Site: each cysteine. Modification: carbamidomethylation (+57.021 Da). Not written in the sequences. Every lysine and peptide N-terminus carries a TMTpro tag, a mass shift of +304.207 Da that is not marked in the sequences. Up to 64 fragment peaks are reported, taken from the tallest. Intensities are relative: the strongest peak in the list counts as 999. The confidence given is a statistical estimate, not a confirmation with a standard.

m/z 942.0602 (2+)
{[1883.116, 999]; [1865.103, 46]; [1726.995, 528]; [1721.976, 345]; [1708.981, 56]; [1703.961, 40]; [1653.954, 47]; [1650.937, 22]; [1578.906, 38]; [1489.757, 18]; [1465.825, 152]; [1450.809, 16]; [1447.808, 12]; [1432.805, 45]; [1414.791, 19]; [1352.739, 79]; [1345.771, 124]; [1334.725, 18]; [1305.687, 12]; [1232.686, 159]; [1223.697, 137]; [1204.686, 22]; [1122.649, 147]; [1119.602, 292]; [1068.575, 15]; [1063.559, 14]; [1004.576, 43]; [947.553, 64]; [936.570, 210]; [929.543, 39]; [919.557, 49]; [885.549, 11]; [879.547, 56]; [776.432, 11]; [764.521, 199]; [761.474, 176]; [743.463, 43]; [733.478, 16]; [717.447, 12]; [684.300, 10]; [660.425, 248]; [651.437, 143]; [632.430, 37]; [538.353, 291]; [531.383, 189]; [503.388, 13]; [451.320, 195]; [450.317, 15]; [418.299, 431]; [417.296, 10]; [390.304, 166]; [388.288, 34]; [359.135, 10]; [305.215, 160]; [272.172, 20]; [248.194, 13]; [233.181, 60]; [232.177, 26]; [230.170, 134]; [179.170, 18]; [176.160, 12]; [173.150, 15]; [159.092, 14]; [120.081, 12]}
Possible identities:
* ILETWGDLLSK - 0.99
Chemical formula: C75[13C]14H145N15[15N]4O24
Mass error: -0.1 ppm
Intensity explained: 76%
Cleavages seen: 10 of 10
Source protein: Rab GTPase-activating protein 1 (RABGAP1, A0A9F2NPU9)
Protein's organism: Python bivittatus
Stretches of unproven order: none
Assigned peaks: 1883.116 (p), 418.299 (b1), 1119.602 (b7), 538.353 (y2), 660.425 (b3), 936.570 (y6), 764.521 (y4), 451.320 (y1), 531.383 (b2), 761.474 (b4), 390.304 (a1), 305.215 (cleaved tag), 1232.686 (b8), 1465.825 (y10), 1122.649 (y7), 651.437 (y3), 1223.697 (y8), 1345.771 (b9), 1352.739 (y9), 947.553 (b5), 879.547 (y5), 919.557 (a5), 1432.805 (b10), 743.463 (b4-H2O), 1004.576 (b6), 929.543 (b5-H2O), 632.430 (a3), 1204.686 (a8), 1414.791 (b10-H2O), 1334.725 (y9-H2O), 733.478 (a4), 159.092 (immonium W), 503.388 (a2), 1447.808 (y10-H2O), 359.135 (WGD internal)

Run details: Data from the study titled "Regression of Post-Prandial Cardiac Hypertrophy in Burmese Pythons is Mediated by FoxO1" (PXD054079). In terms of species, the sample is from Python bivittatus. Sample details: material: heart ventricle tissue; mixed: pooled feeding timepoints (TMT multiplex). Protein digestion was performed with trypsin. Acquisition instrument: Q Exactive HF-X. Peaks come from MaxQuant's processed lists, in which most multiply charged fragments are given as 1+.